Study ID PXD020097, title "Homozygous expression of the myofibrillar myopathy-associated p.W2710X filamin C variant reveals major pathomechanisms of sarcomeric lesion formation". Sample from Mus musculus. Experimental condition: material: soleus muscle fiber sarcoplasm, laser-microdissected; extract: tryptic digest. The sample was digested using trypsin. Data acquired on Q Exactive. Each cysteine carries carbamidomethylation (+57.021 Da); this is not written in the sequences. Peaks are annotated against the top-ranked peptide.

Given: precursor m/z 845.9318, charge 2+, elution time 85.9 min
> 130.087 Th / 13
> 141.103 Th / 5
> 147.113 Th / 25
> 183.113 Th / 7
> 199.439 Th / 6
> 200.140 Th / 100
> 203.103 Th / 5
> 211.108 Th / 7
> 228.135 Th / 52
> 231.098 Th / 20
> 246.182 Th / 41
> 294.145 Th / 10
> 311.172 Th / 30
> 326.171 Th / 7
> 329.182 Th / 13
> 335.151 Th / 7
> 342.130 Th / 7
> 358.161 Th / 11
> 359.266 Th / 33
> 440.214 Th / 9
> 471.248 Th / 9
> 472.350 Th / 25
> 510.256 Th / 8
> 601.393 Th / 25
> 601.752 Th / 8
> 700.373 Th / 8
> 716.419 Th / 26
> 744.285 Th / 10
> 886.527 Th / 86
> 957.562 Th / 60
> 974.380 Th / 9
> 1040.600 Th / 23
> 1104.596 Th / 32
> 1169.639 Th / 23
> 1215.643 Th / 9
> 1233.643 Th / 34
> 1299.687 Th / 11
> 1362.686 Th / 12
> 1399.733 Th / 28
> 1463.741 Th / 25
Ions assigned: 130.087 y1-NH3; 147.113 y1; 200.140 a2; 203.103 internal-TE-CO; 211.108 b2-NH3; 228.135 b2; 231.098 internal-TE; 246.182 y2; 311.172 b3-H2O; 329.182 b3; 358.161 internal-LDE; 359.266 y3; 440.214 b4-H2O; 471.248 internal-LDEI; 472.350 y4; 601.393 y5; 716.419 y6; 886.527 y8; 957.562 y9; 1040.600 y10-CH4SO; 1104.596 y10; 1169.639 y11-CH4SO; 1233.643 y11; 1362.686 y12; 1399.733 y13-CH4SO; 1463.741 y13
Shortlist: {"NLTEEM[Oxidation]AGLDEIIVK": "firm, 99%"}
Molecular formula: C72H123N17O27S; Precursor error: -0.3 ppm; Bonds covered: 12 of 14; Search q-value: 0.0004; Neutral mass: 1689.849 Da